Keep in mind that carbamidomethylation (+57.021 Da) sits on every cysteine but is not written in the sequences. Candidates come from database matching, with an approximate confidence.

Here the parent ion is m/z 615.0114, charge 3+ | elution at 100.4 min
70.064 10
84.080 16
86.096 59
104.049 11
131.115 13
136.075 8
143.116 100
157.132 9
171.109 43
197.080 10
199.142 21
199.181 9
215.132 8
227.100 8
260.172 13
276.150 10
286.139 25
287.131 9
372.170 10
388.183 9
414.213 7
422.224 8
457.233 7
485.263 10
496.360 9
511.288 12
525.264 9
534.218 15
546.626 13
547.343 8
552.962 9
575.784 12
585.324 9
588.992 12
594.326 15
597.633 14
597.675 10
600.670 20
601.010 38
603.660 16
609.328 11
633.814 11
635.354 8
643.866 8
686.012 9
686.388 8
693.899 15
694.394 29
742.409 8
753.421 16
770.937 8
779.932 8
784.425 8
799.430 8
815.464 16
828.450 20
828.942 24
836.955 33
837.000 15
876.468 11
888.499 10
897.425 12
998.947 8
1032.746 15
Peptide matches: no reliable match
Neutral mass: 1842.012 Da

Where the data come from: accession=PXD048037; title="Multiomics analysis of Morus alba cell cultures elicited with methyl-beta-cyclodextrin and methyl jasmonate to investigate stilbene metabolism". The sample derives from Morus alba. Recorded for this sample: material: suspension culture cells; extract: total protein, phenol extraction, tryptic digest. Protease for the digest: trypsin. Spectra from 6550 iFunnel Q-TOF LC/MS, fragmentation method CID.